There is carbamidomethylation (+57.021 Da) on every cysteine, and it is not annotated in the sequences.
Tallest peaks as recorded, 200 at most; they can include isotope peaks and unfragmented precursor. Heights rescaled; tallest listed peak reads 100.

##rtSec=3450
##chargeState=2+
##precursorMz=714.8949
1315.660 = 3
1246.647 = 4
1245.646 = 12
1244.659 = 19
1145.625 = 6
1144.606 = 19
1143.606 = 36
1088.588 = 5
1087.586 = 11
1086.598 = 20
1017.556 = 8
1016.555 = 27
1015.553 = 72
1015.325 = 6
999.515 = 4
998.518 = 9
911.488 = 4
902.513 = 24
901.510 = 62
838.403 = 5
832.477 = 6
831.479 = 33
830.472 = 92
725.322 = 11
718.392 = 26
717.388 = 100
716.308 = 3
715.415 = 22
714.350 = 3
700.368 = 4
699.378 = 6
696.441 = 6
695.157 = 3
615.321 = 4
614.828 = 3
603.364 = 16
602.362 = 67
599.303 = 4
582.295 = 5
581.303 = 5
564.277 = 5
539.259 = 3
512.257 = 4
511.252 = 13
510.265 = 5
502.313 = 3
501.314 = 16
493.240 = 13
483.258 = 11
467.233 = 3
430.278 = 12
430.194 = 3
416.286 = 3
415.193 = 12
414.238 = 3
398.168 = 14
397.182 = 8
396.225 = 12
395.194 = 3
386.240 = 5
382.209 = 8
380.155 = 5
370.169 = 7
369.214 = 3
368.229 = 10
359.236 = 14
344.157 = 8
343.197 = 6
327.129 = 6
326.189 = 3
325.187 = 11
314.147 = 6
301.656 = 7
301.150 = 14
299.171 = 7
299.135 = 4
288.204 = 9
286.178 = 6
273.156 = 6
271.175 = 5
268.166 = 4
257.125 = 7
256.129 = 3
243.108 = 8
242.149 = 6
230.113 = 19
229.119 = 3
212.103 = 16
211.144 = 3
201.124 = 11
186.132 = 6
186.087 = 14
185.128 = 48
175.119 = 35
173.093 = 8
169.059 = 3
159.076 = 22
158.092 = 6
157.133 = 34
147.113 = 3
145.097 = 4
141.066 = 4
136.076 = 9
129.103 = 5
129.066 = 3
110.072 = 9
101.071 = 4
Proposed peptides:
  LATGANALDTAAAIR - 99%
Calculated monoisotopic mass: 1427.7732 Da
Precursor error: +1.4 ppm
Share of listed intensity explained: 78%
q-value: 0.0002
Residues whose order the peaks leave open: L1-A2
Matched peaks: y7 717.388, y8 830.472, y10 1015.553, y6 602.362, y9 901.510, b2 185.128, y12 1143.606, y1 175.119, a2 157.133, y8 13C 831.479, y10 13C 1016.555, y7 13C 718.392, y9 13C 902.513, TG internal 159.076, y11 1086.598, y13 1244.659, ATG internal 230.113, y12 13C 1144.606, y6 13C 603.364, ATG-H2O internal 212.103, y5 501.314, ATGA internal 301.150, y3 359.236, AN internal 186.087, b6-NH3 511.252, b5-H2O 396.225, y4 430.278, b4-H2O 325.187, LD-CO internal 201.124, y10-NH3 998.518, y2 288.204, AT internal 173.093, y10 13C2 1017.556, GAN internal 243.108, TGAN internal 344.157, NAL internal 299.171, ANA internal 257.125, b3 286.178, y7-H2O 699.378, y1-NH3 158.092, b4 343.197, b2 13C 186.132, GANA internal 314.147, y8 13C2 832.477, y2-NH3 271.175, b6-H2O 510.265, a5 386.240, b7-H2O 581.303, GA-CO internal 101.071, TG-H2O internal 141.066, y10-NH3 13C 999.515, b6-NH3 13C 512.257, AT-CO internal 145.097, y7-NH3 700.368, b3-H2O 268.166, LD internal 229.119, GA internal 129.066, b4-H2O 13C 326.189, b5 414.238, y5 13C 502.313

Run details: Proteins were proteolysed with trypsin. Instrument = Q Exactive HF; fragmentation = HCD.